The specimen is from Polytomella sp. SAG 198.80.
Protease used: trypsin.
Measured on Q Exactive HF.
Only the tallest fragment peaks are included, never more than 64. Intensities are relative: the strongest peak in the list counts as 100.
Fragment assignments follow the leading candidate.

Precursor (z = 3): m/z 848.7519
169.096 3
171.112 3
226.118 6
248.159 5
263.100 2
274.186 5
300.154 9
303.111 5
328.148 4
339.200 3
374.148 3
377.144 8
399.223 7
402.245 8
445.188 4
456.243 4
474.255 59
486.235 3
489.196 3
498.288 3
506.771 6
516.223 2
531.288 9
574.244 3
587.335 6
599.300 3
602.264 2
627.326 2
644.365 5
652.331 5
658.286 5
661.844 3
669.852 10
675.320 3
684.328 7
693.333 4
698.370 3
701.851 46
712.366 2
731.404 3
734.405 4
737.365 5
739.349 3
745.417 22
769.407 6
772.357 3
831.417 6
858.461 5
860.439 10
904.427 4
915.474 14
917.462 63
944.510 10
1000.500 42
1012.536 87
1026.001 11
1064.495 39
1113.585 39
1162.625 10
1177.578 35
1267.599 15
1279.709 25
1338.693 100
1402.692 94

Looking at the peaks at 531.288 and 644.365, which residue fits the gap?
Observed 113.077, residue mass 113.084, matched to leucine or isoleucine (L/I).

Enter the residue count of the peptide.
25 residues.

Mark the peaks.
* 402.245 = y4
* 531.288 = y5
* 644.365 = y6
* 745.417 = y7
* 860.439 = y8
* 917.462 = y9
* 1064.495 = y10
* 1177.578 = y11
* 1402.692 = y13
* 701.851 = y13++
* 737.365 = y14++
* 171.112 = b2
* 300.154 = b3
* 399.223 = b4
* 498.288 = b5
* 627.326 = b6
* 698.370 = b7
* 769.407 = b8
* 1000.500 = y10-CH4SO
* 1113.585 = y11-CH4SO
* 1338.693 = y13-CH4SO
* 669.852 = y13-CH4SO++
* 693.333 = y13-NH3++
* 169.096 = internal-AP
* 226.118 = internal-PQ
* 303.111 = internal-AAC(+57.02)
* 339.200 = internal-PQL
* 374.148 = internal-AAC(+57.02)A
* 486.235 = internal-PQLM(+15.99)
* 658.286 = internal-PQLM(+15.99)GD

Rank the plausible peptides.
GLEVVEAAC(+57.02)AAAPQLM(+15.99)GDTIEGVAR
Reliability: confident, 99%
Competing matches: none